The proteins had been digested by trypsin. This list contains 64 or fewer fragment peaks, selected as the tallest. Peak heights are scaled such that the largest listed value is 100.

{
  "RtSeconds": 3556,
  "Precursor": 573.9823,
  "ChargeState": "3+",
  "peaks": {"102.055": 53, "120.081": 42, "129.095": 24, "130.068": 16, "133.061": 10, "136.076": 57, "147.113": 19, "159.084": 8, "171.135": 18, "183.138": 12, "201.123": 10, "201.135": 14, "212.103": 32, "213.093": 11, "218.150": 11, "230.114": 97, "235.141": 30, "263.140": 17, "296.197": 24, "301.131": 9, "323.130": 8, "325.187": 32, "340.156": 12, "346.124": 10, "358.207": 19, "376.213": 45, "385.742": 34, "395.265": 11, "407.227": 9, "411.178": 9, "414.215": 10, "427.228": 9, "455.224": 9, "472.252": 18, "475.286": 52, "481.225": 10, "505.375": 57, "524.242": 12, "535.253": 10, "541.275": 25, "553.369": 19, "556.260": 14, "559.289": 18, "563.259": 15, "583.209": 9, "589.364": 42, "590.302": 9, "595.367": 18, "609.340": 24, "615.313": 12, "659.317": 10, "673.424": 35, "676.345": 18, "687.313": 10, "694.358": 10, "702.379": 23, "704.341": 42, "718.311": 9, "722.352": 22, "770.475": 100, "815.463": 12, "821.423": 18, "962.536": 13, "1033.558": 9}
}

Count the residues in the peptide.
It has 16 residues.

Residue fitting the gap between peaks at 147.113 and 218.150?
Gap of 71.037 observed, consistent with residue mass 71.037 for alanine (A).

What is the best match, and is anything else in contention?
NPLFSYVEPVVVASAK
Match confidence: almost certain, 99%

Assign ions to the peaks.
102.055 imm E, 120.081 imm F, 136.076 imm Y, 147.113 y1, 201.123 y2-NH3, 212.103 b2, 218.150 y2, 230.114 int(ASA), 263.140 int(YV), 296.197 int(PVV), 325.187 b3, 358.207 y4-H2O, 385.742 y8 2+, 395.265 int(PVVV), 455.224 b4-NH3, 472.252 b4, 475.286 y5, 541.275 b5-H2O, 559.289 b5, 673.424 y7, 694.358 a6, 704.341 b6-H2O, 722.352 b6, 770.475 y8, 821.423 b7

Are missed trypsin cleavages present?
Missed sites: 0.

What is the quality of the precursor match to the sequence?
With a calculated m/z of 573.9821, the error comes to +0.4 ppm.